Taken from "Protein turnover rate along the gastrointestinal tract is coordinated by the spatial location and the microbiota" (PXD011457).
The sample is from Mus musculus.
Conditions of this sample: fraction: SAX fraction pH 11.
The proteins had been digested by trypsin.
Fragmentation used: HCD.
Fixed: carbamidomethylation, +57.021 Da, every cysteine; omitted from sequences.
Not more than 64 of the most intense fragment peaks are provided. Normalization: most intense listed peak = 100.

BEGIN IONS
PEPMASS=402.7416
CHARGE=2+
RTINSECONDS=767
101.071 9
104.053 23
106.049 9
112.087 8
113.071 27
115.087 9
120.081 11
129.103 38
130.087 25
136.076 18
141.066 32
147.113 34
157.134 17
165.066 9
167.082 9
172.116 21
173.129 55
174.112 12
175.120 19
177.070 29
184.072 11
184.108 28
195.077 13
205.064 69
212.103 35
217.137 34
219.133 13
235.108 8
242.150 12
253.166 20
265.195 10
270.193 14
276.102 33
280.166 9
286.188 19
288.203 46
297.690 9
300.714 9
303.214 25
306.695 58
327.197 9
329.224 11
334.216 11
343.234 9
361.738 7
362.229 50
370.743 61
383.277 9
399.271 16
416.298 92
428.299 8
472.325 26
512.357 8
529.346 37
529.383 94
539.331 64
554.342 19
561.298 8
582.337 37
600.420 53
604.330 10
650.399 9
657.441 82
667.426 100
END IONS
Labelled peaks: y1 +K 147.113; y2 +R 303.214; y3 +L 416.298; y4 +I 529.383; y4²⁺ 265.195; y5 +A 600.420; y5²⁺ 300.714; y6 +G 657.441; y6²⁺ 329.224; b2 +M[Oxidation]G 205.064; b3 +A 276.102; y1-H2O 129.103; y1-NH3 130.087; y2-NH3 286.188; y3-NH3 399.271; y4-NH3 512.357; b2-CH4SO 141.066; b3-CH4SO 212.103; a2 177.070; parent-CH4SO²⁺ 370.743; internal GAI 242.150; internal ILR 383.277; imm(M) 104.053; imm(R-NH3) 112.087
Interpretation: M[Oxidation]GAILRK (99%)
PTMs: oxidation on M1
Monoisotopic mass: 803.4687 Da
Intensity explained: 48%
Backbone bonds with an ion: 6 of 6
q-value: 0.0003
Protein: Ornithine aminotransferase, mitochondrial (Oat, P29758)
Organism: Mus musculus
Residues the ladder does not order: none